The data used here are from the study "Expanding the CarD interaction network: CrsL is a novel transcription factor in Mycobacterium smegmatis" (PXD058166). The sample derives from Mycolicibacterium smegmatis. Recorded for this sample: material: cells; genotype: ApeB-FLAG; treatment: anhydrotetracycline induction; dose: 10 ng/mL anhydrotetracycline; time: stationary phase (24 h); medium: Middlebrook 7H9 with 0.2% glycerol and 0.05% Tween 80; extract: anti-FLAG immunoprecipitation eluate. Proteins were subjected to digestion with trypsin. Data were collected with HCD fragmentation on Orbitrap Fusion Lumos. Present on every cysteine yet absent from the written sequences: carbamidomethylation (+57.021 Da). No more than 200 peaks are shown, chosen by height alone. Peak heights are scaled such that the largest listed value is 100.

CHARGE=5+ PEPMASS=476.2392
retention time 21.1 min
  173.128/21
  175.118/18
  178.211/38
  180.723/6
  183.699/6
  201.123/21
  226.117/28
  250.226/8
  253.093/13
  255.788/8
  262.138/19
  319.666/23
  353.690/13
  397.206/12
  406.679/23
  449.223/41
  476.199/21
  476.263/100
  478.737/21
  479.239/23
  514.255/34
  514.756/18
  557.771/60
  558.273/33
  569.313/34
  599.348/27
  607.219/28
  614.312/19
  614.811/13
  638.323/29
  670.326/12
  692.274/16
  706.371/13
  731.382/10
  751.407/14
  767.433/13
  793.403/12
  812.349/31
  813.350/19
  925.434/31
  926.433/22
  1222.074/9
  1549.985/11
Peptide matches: {"LSSSHGENLPQISAYSHGHTVR": 0.99}
Calculated monoisotopic mass: 2376.1571 Da; Backbone bonds with an ion: 11 of 21; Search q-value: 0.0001
Matched peaks:
175.118  y1 +R
569.313  y5
706.371  y6 +H
353.690  y6^2+
793.403  y7 +S
397.206  y7^2+
478.737  y8^2+ +Y
514.255  y9^2+ +A
557.771  y10^2+ +S
614.312  y11^2+ +I
201.123  b2 +LS
812.349  b8
406.679  b8^2+
925.434  b9 +L
173.128  a2
226.117  PQ internal
479.239  y8^2+ 13C
514.756  y9^2+ 13C
558.273  y10^2+ 13C
614.811  y11^2+ 13C
813.350  b8 13C
926.433  b9 13C